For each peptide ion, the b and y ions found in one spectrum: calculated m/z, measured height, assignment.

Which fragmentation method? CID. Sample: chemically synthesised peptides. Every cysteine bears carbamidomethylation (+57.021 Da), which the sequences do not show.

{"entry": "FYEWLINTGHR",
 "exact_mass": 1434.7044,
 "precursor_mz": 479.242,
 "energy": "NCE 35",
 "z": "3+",
 "mz_values": [175.119, 185.103, 235.627, 292.649, 311.139, 312.178, 349.191, 369.199, 405.733, 440.182, 470.247, 498.772, 563.294, 584.290, 626.261, 631.304, 644.825, 697.374, 739.345, 810.458, 852.429, 966.472, 996.537, 1124.541],
 "intensity_values": [1, 1, 1, 6, 26, 5, 7, 6, 7, 8, 8, 21, 100, 19, 3, 1, 40, 4, 13, 2, 3, 1, 1, 1],
 "ion": ["y1+", "y3++", "y4++", "y5++", "b2+", "y2+", "y6++", "y3+", "y7++", "b3+", "y4+", "y8++", "y9++", "y5+", "b4+", "b10++", "y10++", "y6+", "b5+", "y7+", "b6+", "b7+", "y8+", "b9+"]}

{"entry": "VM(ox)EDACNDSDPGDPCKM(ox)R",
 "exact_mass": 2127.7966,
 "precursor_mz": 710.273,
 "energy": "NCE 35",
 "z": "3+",
 "mz_values": [247.111, 305.644, 322.154, 354.170, 376.154, 411.683, 440.194, 450.249, 488.721, 491.181, 546.234, 562.218, 589.750, 610.280, 647.264, 704.285, 707.333, 722.248, 784.300, 819.819, 822.360, 836.291, 877.332, 879.381, 904.332, 941.854, 951.318, 976.434, 977.850, 1015.371, 1038.350, 1091.461, 1153.377, 1178.493, 1293.520, 1307.451, 1407.563, 1422.478],
 "intensity_values": [4, 1, 2, 9, 2, 1, 1, 1, 71, 3, 2, 2, 7, 1, 3, 1, 1, 1, 13, 19, 1, 1, 26, 1, 1, 100, 2, 15, 5, 7, 1, 1, 16, 1, 1, 1, 1, 3],
 "ion": ["b2+", "y4++", "y2+", "y5++", "b3+", "y6++", "y7++", "y3+", "y8++", "b4+", "y9++", "b5+", "y10++", "y4+", "y11++", "y12++", "y5+", "b6+", "y13++", "y14++", "y6+", "b7+", "y15++", "y7+", "b16++", "y16++", "b8+", "y8+", "b17++", "y17++", "b9+", "y9+", "b10+", "y10+", "y11+", "b12+", "y12+", "b13+"]}

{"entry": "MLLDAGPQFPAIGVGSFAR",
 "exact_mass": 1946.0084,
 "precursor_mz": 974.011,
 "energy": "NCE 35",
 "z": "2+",
 "mz_values": [358.216, 393.224, 439.248, 473.243, 480.257, 537.278, 544.280, 561.309, 601.301, 625.338, 636.346, 673.864, 693.368, 698.354, 702.375, 795.407, 806.452, 826.413, 877.489, 908.491, 973.481, 974.542, 1070.534, 1121.610, 1141.571, 1249.669, 1254.655, 1311.677, 1346.722, 1403.743, 1410.745, 1467.766, 1474.780, 1554.798, 1589.807, 1701.867, 1702.891, 1772.904],
 "intensity_values": [3, 6, 5, 5, 5, 43, 11, 2, 14, 12, 19, 13, 100, 6, 20, 21, 31, 20, 11, 15, 1, 1, 3, 48, 15, 5, 43, 5, 75, 70, 25, 3, 11, 2, 7, 3, 3, 5],
 "ion": ["b3+", "y3+", "y9++", "b4+", "y4+", "y5+", "b5+", "y11++", "b6+", "y12++", "y6+", "y13++", "y7+", "b7+", "y14++", "y16++", "y8+", "b8+", "y9+", "y18++", "b9+", "y10+", "b10+", "y11+", "b11+", "y12+", "b12+", "b13+", "y13+", "y14+", "b14+", "b15+", "y15+", "b16+", "y16+", "b17+", "y17+", "b18+"]}

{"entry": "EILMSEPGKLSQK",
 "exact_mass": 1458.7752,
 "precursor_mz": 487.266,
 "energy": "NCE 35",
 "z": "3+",
 "mz_values": [138.089, 147.113, 238.147, 243.134, 275.171, 302.195, 330.706, 356.218, 362.203, 379.232, 443.753, 475.287, 487.269, 493.255, 549.797, 552.790, 574.291, 593.313, 603.382, 609.332, 657.342, 660.404, 665.874, 703.333, 757.457, 800.386, 886.499, 973.531, 1185.618],
 "intensity_values": [1, 1, 1, 3, 1, 1, 1, 2, 2, 82, 33, 48, 1, 1, 1, 100, 1, 1, 1, 41, 2, 3, 7, 1, 22, 1, 1, 1, 1],
 "ion": ["y2++", "y1+", "y4++", "b2+", "y2+", "y5++", "y6++", "b3+", "y3+", "y7++", "y8++", "y4+", "y9++", "b9++", "b10++", "y10++", "b5+", "b11++", "y5+", "y11++", "b12++", "y6+", "y12++", "b6+", "y7+", "b7+", "y8+", "y9+", "b11+"]}

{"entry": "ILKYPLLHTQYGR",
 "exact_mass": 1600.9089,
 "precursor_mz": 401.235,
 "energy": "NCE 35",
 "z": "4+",
 "mz_values": [116.574, 175.119, 178.139, 198.106, 227.175, 232.140, 254.461, 259.670, 262.135, 292.156, 308.197, 312.659, 326.876, 355.270, 360.559, 362.201, 364.739, 381.188, 395.204, 403.245, 421.281, 437.730, 457.599, 476.606, 489.810, 494.272, 518.334, 523.262, 540.334, 542.799, 604.364, 615.386, 624.310, 624.330, 688.378, 714.406, 728.471, 744.920, 761.369, 841.555, 874.453, 987.537, 1079.661],
 "intensity_values": [1, 14, 1, 1, 17, 5, 2, 5, 1, 3, 15, 13, 2, 7, 4, 36, 24, 8, 21, 1, 7, 92, 1, 4, 11, 24, 13, 5, 2, 62, 5, 24, 100, 100, 1, 1, 1, 1, 1, 1, 1, 1, 1],
 "ion": ["y2++", "y1+", "b3++", "y3++", "b2+", "y2+", "y6+++", "b4++", "y4++", "y7+++", "b5++", "y5++", "b8+++", "b3+", "b9+++", "y9+++", "b6++", "y6++", "y3+", "b10+++", "b7++", "y7++", "b11+++", "b12+++", "b8++", "y8++", "b4+", "y4+", "b9++", "y9++", "b10++", "b5+", "y5+", "y10++", "y11++", "b12++", "b6+", "y12++", "y6+", "b7+", "y7+", "y8+", "b9+"]}

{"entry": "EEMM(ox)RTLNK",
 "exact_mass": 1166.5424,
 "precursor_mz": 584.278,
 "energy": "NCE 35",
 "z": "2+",
 "mz_values": [238.147, 259.092, 261.156, 316.198, 347.138, 374.240, 389.716, 390.133, 397.662, 455.236, 475.287, 511.226, 519.757, 537.168, 631.389, 693.269, 778.424, 794.317, 907.401, 909.464, 1021.444, 1038.507],
 "intensity_values": [1, 10, 23, 2, 1, 7, 3, 5, 1, 100, 10, 7, 33, 3, 22, 5, 12, 7, 30, 42, 29, 1],
 "ion": ["y4++", "b2+", "y2+", "y5++", "b5++", "y3+", "y6++", "b3+", "b6++", "y7++", "y4+", "b8++", "y8++", "b4+", "y5+", "b5+", "y6+", "b6+", "b7+", "y7+", "b8+", "y8+"]}

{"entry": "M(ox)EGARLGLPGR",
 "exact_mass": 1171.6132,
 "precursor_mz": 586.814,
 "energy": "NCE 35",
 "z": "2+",
 "mz_values": [175.119, 232.140, 250.153, 277.085, 281.126, 329.193, 334.107, 366.179, 384.746, 405.144, 420.264, 422.721, 442.277, 448.775, 471.247, 499.299, 513.296, 561.245, 612.383, 674.329, 731.350, 768.484, 839.521, 844.435, 896.542, 941.487, 998.509, 1025.585],
 "intensity_values": [4, 1, 1, 2, 1, 19, 2, 1, 2, 1, 1, 1, 3, 100, 2, 11, 7, 6, 14, 2, 2, 1, 1, 22, 1, 1, 8, 2],
 "ion": ["y1+", "y2+", "y5++", "b2+", "b5++", "y3+", "b3+", "b7++", "y7++", "b4+", "y8++", "b8++", "y4+", "y9++", "b9++", "y5+", "y10++", "b5+", "y6+", "b6+", "b7+", "y7+", "y8+", "b8+", "y9+", "b9+", "b10+", "y10+"]}

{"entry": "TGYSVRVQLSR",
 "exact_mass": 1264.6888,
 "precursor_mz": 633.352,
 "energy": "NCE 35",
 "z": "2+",
 "mz_values": [262.151, 322.140, 375.235, 379.735, 382.208, 409.172, 429.269, 446.238, 472.785, 503.294, 546.296, 554.317, 582.828, 602.362, 664.341, 758.463, 763.410, 857.532, 891.468, 944.564, 1004.552, 1091.584, 1107.627, 1164.648],
 "intensity_values": [11, 8, 14, 3, 1, 8, 14, 6, 15, 42, 41, 18, 26, 100, 37, 4, 18, 3, 43, 3, 49, 77, 1, 1],
 "ion": ["y2+", "b3+", "y3+", "y6++", "b7++", "b4+", "y7++", "b8++", "y8++", "y4+", "b10++", "y9++", "y10++", "y5+", "b6+", "y6+", "b7+", "y7+", "b8+", "y8+", "b9+", "b10+", "y9+", "y10+"]}

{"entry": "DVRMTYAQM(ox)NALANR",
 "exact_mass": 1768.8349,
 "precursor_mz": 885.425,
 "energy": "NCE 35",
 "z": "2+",
 "mz_values": [289.162, 360.199, 371.204, 403.203, 473.283, 483.229, 502.244, 544.320, 556.747, 584.282, 603.292, 613.768, 649.287, 658.363, 700.326, 705.829, 741.347, 766.355, 778.377, 798.369, 805.398, 827.911, 837.392, 933.457, 965.451, 1004.494, 1112.486, 1167.557, 1226.529, 1268.605, 1297.566, 1399.646, 1410.650, 1481.688, 1595.730],
 "intensity_values": [1, 1, 1, 1, 1, 1, 1, 1, 1, 1, 1, 1, 1, 1, 1, 1, 2, 1, 4, 3, 1, 100, 1, 1, 1, 2, 1, 2, 1, 1, 1, 1, 1, 1, 2],
 "ion": ["y2+", "y3+", "b3+", "y7++", "y4+", "b8++", "b4+", "y5+", "b9++", "y10++", "b5+", "b10++", "b11++", "y6+", "y12++", "b12++", "b13++", "b6+", "y13++", "b14++", "y7+", "y14++", "b7+", "y8+", "b8+", "y9+", "b9+", "y10+", "b10+", "y11+", "b11+", "y12+", "b12+", "b13+", "b14+"]}

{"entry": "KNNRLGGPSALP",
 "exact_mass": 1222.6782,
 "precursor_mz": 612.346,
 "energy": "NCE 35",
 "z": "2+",
 "mz_values": [229.155, 243.145, 300.192, 342.201, 357.188, 387.224, 419.238, 434.256, 462.754, 484.277, 491.277, 498.273, 513.289, 541.298, 548.299, 554.815, 598.320, 626.373, 683.395, 711.404, 740.416, 837.469, 867.505, 924.501, 981.548, 995.538, 1095.591, 1108.622],
 "intensity_values": [1, 1, 1, 1, 1, 1, 1, 1, 2, 2, 1, 10, 1, 4, 1, 100, 2, 2, 1, 1, 1, 1, 1, 1, 1, 2, 2, 2],
 "ion": ["y2+", "b2+", "y3+", "b6++", "b3+", "y4+", "b8++", "y9++", "b9++", "y5+", "y10++", "b10++", "b4+", "y6+", "y11++", "b11++", "y7+", "b5+", "b6+", "y8+", "b7+", "b8+", "y9+", "b9+", "y10+", "b10+", "y11+", "b11+"]}

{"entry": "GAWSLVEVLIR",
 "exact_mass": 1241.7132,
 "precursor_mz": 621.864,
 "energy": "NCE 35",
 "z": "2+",
 "mz_values": [175.119, 288.203, 315.145, 315.203, 401.287, 402.177, 464.795, 500.355, 515.261, 557.835, 593.353, 614.330, 629.398, 728.466, 743.372, 841.551, 842.441, 928.583, 955.525, 1068.609, 1114.662],
 "intensity_values": [2, 74, 2, 2, 26, 11, 1, 18, 26, 22, 3, 20, 33, 72, 15, 12, 30, 12, 100, 25, 1],
 "ion": ["y1+", "y2+", "b3+", "y5++", "y3+", "b4+", "y8++", "y4+", "b5+", "y9++", "y10++", "b6+", "y5+", "y6+", "b7+", "y7+", "b8+", "y8+", "b9+", "b10+", "y9+"]}